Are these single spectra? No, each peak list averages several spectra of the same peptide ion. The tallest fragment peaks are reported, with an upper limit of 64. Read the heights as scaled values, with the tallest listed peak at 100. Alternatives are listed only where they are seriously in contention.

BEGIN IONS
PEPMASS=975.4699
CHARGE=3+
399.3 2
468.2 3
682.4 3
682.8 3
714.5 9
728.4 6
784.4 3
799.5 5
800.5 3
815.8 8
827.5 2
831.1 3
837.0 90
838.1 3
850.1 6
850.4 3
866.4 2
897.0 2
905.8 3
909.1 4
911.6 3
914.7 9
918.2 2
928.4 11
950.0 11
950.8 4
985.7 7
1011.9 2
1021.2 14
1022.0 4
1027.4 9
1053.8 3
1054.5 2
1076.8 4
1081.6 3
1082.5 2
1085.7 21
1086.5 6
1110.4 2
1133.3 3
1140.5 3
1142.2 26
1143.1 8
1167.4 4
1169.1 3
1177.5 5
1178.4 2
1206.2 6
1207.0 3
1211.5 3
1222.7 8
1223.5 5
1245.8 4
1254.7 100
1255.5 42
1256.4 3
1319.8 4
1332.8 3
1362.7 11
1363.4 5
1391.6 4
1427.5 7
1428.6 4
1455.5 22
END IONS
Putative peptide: SLSEPGALEAAAETGLPVC(+57.02)LMHM(+15.99)QGNPK (more likely than not) / SLSEPGALEAAAETGLPVC(+57.02)LM(+15.99)HMQGNPK (less likely)
Protein match: Dihydropteroate synthase (folP, P0AC13)
Position in protein: 119-146
Labelled peaks (top candidate):
1254.7  y24(2+)
837.0  y24(3+)
1142.2  y21(2+)
1085.7  y20(2+)
1021.2  y19(2+)
1362.7  y26(2+)
950.0  y17(2+)
914.7  y16(2+)
714.5  y12(2+)
985.7  y18(2+)
1206.2  y23(2+)
850.1  y15(2+)
799.5  y14(2+)
1177.5  y22(2+)
1054.5  y9-NH3
827.5  y7
866.4  b9-H2O

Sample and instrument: Taxonomy: Escherichia coli. The technique used to fragment the peptides was CID. MS2 resolution: low (0.5 m/z tolerance).